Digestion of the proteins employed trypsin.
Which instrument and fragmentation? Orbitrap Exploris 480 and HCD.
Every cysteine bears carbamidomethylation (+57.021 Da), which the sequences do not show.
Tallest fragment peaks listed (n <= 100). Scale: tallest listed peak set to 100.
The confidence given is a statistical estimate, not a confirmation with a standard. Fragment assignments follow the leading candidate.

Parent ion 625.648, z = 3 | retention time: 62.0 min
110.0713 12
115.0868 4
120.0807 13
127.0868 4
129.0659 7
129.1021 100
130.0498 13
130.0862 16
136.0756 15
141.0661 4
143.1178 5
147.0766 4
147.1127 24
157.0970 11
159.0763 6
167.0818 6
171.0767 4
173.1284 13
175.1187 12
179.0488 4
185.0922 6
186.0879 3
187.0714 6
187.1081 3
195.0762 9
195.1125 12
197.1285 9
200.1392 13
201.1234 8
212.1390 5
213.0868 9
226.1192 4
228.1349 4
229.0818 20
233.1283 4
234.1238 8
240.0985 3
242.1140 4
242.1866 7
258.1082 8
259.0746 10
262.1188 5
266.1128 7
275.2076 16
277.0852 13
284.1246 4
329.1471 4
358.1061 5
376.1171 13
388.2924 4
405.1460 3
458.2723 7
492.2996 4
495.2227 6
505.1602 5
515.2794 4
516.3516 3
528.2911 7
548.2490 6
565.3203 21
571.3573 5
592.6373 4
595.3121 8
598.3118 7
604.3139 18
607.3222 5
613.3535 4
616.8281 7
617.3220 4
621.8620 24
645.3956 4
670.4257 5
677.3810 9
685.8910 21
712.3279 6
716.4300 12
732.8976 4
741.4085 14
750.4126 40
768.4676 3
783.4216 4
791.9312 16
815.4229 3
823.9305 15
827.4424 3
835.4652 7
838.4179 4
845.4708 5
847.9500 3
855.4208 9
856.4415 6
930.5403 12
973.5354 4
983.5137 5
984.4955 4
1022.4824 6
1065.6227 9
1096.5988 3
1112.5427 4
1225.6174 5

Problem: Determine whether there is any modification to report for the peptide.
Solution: Yes, it has acetylation on the N-terminus and oxidation on M3.

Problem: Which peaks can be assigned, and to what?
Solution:
m/z 147.1127: y1+ +K
m/z 275.2076: y2+ +K
m/z 388.2924: y3+ +L
m/z 516.3516: y4+ +Q
m/z 645.3956: y5+ +E
m/z 716.4300: y6+ +A
m/z 845.4708: y7+ +E
m/z 973.5354: y8+ +Q
m/z 565.3203: y9++ +R
m/z 621.8620: y10++ +L
m/z 685.8910: y11++ +Q
m/z 750.4126: y12++ +E
m/z 823.9305: y13++ +M[+15.9949]
m/z 592.6373: y14+++ +E
m/z 229.0818: b2+ +[+42.0106]-GE
m/z 376.1171: b3+ +M[+15.9949]
m/z 505.1602: b4+ +E
m/z 129.1021: y1-H2O+
m/z 130.0862: y1-NH3+
m/z 613.3535: y10-NH3++
m/z 677.3810: y11-NH3++
m/z 741.4085: y12-H2O++
m/z 791.9312: y13-CH4SO++
m/z 815.4229: y13-NH3++
m/z 358.1061: b3-H2O+
m/z 604.3139: parent-CH4SO+++
m/z 329.1471: int QEA
m/z 405.1460: int M[+15.9949]EQ

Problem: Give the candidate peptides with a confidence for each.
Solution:
* [+42.0106]-GEM[+15.9949]EQLRQEAEQLKK (0.99)